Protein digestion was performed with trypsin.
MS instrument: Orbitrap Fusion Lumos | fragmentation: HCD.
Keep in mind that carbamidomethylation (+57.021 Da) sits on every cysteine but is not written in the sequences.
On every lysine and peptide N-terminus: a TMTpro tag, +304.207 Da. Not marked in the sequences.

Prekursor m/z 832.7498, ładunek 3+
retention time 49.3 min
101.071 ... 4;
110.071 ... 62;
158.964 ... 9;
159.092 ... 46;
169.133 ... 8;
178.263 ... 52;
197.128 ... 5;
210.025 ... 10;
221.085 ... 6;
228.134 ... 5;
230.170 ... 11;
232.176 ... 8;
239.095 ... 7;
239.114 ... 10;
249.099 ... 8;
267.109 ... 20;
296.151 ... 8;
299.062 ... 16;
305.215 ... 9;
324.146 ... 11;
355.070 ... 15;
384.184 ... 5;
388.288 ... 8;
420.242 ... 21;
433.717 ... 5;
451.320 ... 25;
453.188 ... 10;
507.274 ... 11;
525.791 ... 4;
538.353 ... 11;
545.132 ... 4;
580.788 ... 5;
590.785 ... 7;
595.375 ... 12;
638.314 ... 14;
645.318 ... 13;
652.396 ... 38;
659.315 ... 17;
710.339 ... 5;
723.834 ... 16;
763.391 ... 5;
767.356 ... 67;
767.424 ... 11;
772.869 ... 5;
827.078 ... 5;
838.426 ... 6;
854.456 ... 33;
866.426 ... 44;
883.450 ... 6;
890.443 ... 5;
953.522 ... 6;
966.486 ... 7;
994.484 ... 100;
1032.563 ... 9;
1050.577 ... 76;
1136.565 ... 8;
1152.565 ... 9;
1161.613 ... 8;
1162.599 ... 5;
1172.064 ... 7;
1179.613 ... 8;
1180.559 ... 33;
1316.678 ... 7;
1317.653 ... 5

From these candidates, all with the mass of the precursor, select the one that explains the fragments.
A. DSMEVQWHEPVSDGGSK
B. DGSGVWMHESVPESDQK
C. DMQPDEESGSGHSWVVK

A, namely DSMEVQWHEPVSDGGSK. Matched b and y ions by option: 20 for A, 2 for B and 2 for C.

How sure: 99%
Fragment matches: 101.071 is Imm-Q, 110.071 is Imm-H, 159.092 is Imm-W, 169.133 is PV-CO internal, 197.128 is PV internal, 228.134 is VQ internal, 239.114 is HE-CO internal, 249.099 is HE-H2O internal, 267.109 is HE internal, 296.151 is WH-CO internal, 305.215 is whole tag, 324.146 is WH internal, 420.242 is b1, 451.320 is y1, 453.188 is WHE internal, 507.274 is b2, 525.791 is y8^2+, 538.353 is y2, 595.375 is y3, 638.314 is b3, 652.396 is y4, 659.315 is b8^2+, 723.834 is b9^2+, 767.356 is b4, 767.424 is y5, 827.078 is precursor-NH3^3+, 838.426 is a5, 854.456 is y6, 866.426 is b5, 953.522 is y7, 966.486 is a6, 994.484 is b6, 1032.563 is y8-H2O, 1050.577 is y8, 1152.565 is a7, 1161.613 is y9-H2O, 1162.599 is y9-NH3, 1179.613 is y9, 1180.559 is b7, 1316.678 is y10